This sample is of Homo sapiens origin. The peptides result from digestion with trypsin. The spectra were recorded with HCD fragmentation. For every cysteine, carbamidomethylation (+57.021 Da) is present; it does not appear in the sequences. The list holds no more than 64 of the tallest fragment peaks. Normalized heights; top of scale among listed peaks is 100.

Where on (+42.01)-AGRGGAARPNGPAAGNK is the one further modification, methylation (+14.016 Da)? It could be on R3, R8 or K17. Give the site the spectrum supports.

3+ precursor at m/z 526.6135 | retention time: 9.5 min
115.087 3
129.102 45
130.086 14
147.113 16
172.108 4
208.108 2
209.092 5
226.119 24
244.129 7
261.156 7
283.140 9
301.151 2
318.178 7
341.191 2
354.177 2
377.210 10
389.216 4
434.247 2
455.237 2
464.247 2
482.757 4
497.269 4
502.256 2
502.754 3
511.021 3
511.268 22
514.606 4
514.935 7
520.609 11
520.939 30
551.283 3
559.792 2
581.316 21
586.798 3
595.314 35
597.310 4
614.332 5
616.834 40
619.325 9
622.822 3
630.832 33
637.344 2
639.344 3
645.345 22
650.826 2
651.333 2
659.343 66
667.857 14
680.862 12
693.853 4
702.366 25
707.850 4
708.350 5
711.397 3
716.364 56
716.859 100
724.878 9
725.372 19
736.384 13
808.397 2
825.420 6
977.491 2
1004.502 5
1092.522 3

The fragment evidence, b3 at 341.191, b5 at 455.237 and y14^2 at 619.325, agrees with R3 but not with R8. Supporting ion data: b13^2 at 595.314, b15^2 at 659.343 and b16^2 at 716.364. Fit: R3, not K17. site: R3 | peptide: (+42.01)-AGR(+14.02)GGAARPNGPAAGNK.

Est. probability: 99%
Identified fragments:
- y1-H2O, 129.102
- y1-NH3, 130.086
- y1, 147.113
- internal GPA, 226.119
- y2-NH3, 244.129
- y2, 261.156
- y3-NH3, 301.151
- y3, 318.178
- b3, 341.191
- b8^2, 377.210
- y4, 389.216
- b5, 455.237
- b10^2, 482.757
- b11-NH3^2, 502.754
- b11^2, 511.268
- p-H2O^3, 520.609
- p-NH3^3, 520.939
- b12-NH3^2, 551.283
- b12^2, 559.792
- b13-NH3^2, 586.798
- b13^2, 595.314
- b7, 597.310
- y7, 614.332
- y14^2, 619.325
- b14^2, 630.832
- b15-NH3^2, 650.826
- b15-NH3^2+i, 651.333
- b15^2, 659.343
- b16-NH3^2, 707.850
- b16-NH3^2+i, 708.350
- b16^2, 716.364
- b8-NH3, 736.384
- y9-NH3, 808.397
- y9, 825.420
- b11-NH3, 1004.502